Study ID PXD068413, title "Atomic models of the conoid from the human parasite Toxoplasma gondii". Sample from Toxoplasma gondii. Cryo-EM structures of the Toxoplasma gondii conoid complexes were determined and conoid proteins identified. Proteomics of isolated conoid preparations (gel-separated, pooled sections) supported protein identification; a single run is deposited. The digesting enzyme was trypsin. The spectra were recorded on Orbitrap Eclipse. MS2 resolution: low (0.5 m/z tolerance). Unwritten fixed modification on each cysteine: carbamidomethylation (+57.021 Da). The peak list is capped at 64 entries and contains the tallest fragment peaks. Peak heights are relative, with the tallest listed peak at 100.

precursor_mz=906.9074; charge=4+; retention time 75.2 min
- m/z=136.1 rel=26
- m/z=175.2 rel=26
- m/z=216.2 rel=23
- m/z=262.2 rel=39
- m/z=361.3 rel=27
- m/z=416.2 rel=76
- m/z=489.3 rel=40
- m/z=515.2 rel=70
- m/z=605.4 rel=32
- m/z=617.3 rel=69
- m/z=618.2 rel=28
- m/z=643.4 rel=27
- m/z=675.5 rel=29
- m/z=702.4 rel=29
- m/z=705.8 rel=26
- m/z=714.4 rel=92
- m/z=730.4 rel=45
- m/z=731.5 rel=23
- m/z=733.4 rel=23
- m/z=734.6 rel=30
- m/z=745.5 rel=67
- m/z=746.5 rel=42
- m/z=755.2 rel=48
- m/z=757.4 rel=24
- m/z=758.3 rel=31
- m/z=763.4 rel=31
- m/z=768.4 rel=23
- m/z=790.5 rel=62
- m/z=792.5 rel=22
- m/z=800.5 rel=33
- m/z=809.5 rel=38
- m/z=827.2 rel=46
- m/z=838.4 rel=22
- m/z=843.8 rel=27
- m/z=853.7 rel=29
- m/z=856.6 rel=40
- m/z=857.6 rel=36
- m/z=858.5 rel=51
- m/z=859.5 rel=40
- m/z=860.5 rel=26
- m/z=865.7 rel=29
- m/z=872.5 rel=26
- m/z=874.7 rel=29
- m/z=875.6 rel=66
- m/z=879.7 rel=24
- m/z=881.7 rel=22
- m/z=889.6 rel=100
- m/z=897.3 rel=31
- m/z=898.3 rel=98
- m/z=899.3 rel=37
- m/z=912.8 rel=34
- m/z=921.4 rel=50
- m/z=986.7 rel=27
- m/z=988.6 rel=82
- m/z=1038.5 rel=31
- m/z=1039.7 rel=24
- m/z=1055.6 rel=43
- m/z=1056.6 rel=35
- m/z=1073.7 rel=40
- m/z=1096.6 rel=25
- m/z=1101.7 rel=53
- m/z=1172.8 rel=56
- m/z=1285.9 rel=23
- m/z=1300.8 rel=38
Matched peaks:
| m/z | ion |
|---|---|
| 175.2 | y1 |
| 262.2 | y2 |
| 361.3 | y3 |
| 489.3 | y4 |
| 617.3 | y5 |
| 745.5 | y6 |
| 858.5 | y7 |
| 986.7 | y8 |
| 1073.7 | y9 |
| 872.5 | y14++ |
| 1172.8 | y20++ |
| 1285.9 | y22++ |
| 757.4 | b7 |
| 856.6 | b8 |
| 1055.6 | b10 |
| 838.4 | b8-H2O |
| 136.1 | imm Y |
| 618.2 | y5 isotope |
| 746.5 | y6 isotope |
| 1056.6 | b10 isotope |
First choice: M[Oxidation]GSMGNYVAQPEGGM[Oxidation]EIPTQYDYSQLQQQVSR (low, 50%); alternatively MGSM[Oxidation]GNYVAQPEGGM[Oxidation]EIPTQYDYSQLQQQVSR (low, 45%)
Measured neutral mass: 3623.600 Da